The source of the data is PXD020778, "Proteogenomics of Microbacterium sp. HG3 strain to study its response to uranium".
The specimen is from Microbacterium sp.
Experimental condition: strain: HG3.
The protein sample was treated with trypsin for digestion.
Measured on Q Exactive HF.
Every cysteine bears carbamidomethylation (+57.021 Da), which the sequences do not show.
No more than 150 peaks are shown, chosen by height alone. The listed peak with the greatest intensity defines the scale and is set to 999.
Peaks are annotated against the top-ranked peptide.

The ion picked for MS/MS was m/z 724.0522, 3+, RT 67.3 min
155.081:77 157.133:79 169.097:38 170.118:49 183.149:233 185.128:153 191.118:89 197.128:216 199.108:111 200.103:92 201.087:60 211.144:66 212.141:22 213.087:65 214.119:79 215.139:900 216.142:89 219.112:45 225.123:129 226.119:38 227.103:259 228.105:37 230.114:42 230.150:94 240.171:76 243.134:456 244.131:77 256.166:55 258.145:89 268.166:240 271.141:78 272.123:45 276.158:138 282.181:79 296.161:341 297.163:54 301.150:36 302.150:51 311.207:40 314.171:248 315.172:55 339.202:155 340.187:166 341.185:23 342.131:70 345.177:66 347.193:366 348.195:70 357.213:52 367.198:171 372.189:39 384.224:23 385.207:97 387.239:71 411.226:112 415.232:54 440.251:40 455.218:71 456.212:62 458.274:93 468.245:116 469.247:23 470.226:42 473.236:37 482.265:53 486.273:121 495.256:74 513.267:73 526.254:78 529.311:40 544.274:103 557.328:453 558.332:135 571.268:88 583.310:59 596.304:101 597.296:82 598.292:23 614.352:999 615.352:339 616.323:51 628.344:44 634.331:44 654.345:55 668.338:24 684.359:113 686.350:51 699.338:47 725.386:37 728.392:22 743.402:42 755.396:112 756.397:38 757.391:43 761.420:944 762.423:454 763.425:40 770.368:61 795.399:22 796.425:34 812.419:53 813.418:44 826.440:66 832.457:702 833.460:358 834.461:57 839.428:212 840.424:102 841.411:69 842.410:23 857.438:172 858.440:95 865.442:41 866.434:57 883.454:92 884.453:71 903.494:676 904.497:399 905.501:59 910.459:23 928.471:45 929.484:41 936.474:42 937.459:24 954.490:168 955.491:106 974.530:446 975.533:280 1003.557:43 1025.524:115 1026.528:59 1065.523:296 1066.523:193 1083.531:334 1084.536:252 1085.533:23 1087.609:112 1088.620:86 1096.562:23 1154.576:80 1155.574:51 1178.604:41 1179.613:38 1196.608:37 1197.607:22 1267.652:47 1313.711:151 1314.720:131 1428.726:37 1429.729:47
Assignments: 276.158 y2 +EK, 347.193 y3 +A, 557.328 y5 +PI, 614.352 y6 +G, 761.420 y7 +F, 832.457 y8 +A, 903.494 y9 +A, 974.530 y10 +A, 1087.609 y11 +L, 1313.711 y13 +PE, 1428.726 y14 +D, 243.134 b2 +EL, 314.171 b3 +A, 385.207 b4 +A, 513.267 b5 +Q, 857.438 b8 +TKD, 954.490 b9 +P, 1083.531 b10 +E, 1196.608 b11 +L, 1267.652 b12 +A, 634.331 b12 2+, 258.145 y2-H2O, 743.402 y7-H2O, 225.123 b2-H2O, 296.161 b3-H2O, 367.198 b4-H2O, 495.256 b5-H2O, 596.304 b6-H2O, 839.428 b8-H2O, 936.474 b9-H2O, 937.459 b9-NH3, 1065.523 b10-H2O, 1178.604 b11-H2O, 215.139 a2, 357.213 a4, 155.081 internal GP, 157.133 internal LA-CO, 183.149 internal PI-CO, 185.128 internal LA, 191.118 internal AF-CO, 199.108 internal PE-CO, 200.103 internal AQ, 201.087 internal AE, 211.144 internal PI, 212.141 internal TK-H2O, 213.087 internal DP, 214.119 internal AAA, 219.112 internal AF, 227.103 internal PE, 230.114 internal QT, 230.150 internal TK, 244.131 internal KD, 256.166 internal LAA, 268.166 internal GPI, 271.141 internal AAQ, 282.181 internal PIA, 301.150 internal AQT, 302.150 internal FGP, 339.202 internal GPIA, 340.187 internal PEL, 341.185 internal KDP, 342.131 internal DPE, 345.177 internal TKD, 372.189 internal AAQT, 384.224 internal LAAQ, 411.226 internal PELA, 415.232 internal FGPI, 455.218 internal DPEL, 470.226 internal KDPE, 473.236 internal QTKD, 216.142 a2 isotope, 228.105 internal PE isotope, 297.163 b3-H2O isotope, 315.172 b3 isotope, 348.195 y3 isotope, 558.332 y5 isotope, 615.352 y6 isotope, 762.423 y7 isotope, 763.425 y7 2nd isotope, 833.460 y8 isotope, 834.461 y8 2nd isotope, 840.424 b8-H2O isotope, 858.440 b8 isotope, 904.497 y9 isotope, 905.501 y9 2nd isotope, 955.491 b9 isotope, 975.533 y10 isotope, 1066.523 b10-H2O isotope, 1084.536 b10 isotope, 1085.533 b10 2nd isotope, 1088.620 y11 isotope, 1179.613 b11-H2O isotope, 1197.607 b11 isotope, 1314.720 y13 isotope, 1429.729 y14 isotope
Rank 1: ELAAQTKDPELAAAFGPIAEK
Chance of being right: 99%
PTMs: none
Chemical formula: C97H156N24O32
Error: +1.4 ppm
Explained intensity: 83%
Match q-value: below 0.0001
Precursor neutral mass: 2169.135 Da
Order taken from the database: E1-L2, T6-K7, P17-I18, E20-K21